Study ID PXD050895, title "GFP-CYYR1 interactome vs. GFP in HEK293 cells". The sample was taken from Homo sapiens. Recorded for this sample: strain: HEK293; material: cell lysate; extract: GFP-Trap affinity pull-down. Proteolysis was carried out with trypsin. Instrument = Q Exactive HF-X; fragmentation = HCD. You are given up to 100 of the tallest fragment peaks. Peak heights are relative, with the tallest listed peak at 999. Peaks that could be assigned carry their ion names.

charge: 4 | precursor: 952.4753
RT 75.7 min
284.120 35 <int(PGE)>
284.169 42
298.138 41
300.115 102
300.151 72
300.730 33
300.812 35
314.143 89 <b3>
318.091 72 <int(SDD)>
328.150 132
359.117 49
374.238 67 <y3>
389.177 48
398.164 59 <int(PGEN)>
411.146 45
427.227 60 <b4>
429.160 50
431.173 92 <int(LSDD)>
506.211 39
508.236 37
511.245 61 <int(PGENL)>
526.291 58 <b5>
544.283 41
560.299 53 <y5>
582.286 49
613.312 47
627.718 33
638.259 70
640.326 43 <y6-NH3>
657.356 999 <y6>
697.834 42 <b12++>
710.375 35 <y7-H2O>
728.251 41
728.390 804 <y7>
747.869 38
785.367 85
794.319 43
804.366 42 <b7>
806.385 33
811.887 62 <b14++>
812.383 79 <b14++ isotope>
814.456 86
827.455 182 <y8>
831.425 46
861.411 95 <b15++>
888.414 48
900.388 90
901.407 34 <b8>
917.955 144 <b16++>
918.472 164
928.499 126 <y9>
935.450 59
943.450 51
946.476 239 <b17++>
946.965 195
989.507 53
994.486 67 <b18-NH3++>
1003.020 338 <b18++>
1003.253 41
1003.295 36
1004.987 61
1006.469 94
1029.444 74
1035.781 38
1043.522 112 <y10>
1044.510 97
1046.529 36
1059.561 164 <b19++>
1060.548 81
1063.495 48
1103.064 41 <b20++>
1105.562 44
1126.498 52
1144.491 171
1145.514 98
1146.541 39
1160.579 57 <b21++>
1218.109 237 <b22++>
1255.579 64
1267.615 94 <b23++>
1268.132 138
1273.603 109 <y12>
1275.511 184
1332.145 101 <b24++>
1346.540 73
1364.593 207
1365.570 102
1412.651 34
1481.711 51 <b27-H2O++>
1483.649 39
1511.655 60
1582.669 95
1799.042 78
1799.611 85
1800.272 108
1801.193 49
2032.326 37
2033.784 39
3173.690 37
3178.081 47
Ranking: {"GQQLVMM[+15.9949]PNKHNVEVLGILSDDVETDTVAPGENLK": "tentative", "GQQLVM[+15.9949]MPNKHNVEVLGILSDDVETDTVAPGENLK": "speculative"}
Localization is not certain.
Protein: Eukaryotic peptide chain release factor GTP-binding subunit ERF3A (GSPT1, P15170)
Residues: 329-363